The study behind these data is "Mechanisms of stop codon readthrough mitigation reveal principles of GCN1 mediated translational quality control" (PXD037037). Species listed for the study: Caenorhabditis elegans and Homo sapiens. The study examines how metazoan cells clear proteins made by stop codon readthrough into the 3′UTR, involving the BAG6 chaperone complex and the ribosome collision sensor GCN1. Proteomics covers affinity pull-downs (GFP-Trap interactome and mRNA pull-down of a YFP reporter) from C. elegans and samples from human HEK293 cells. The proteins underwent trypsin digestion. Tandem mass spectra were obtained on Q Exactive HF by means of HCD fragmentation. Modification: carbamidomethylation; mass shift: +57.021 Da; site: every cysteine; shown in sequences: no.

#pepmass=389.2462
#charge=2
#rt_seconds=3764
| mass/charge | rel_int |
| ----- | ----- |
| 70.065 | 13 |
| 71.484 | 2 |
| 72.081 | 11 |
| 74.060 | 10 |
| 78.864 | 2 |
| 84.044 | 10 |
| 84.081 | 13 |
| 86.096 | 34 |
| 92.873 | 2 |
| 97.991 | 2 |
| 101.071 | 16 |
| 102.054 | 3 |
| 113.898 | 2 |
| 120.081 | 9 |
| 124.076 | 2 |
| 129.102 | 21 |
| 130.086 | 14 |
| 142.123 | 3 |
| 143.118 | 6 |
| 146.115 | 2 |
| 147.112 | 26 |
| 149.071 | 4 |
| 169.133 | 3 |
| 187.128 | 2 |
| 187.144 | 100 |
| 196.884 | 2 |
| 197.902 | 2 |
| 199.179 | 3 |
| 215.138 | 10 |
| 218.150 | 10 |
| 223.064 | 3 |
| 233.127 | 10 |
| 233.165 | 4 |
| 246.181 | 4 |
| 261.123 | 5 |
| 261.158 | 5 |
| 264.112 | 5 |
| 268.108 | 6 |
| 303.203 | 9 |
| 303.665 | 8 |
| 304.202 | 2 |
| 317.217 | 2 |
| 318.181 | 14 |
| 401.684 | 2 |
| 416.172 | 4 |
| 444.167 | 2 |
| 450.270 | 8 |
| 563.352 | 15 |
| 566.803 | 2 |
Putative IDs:
- TILFGVK (confidence 0.98)
Modified residues: none | Elemental formula: C38H64N8O9 | Calculated monoisotopic mass: 776.4796 Da | Precursor mass error: -2.3 ppm | Intensity explained: 69%
Assigned peaks: [(147.112, "y1"), (246.181, "y2"), (303.203, "y3"), (450.270, "y4"), (563.352, "y5"), (215.138, "b2"), (129.102, "y1-H2O"), (130.086, "y1-NH3"), (74.060, "a1"), (187.144, "a2"), (233.165, "int(LF-CO)"), (261.158, "int(LF)"), (318.181, "int(LFG)"), (72.081, "immonium V"), (84.081, "immonium K-NH3"), (86.096, "immonium L/I"), (120.081, "immonium F")]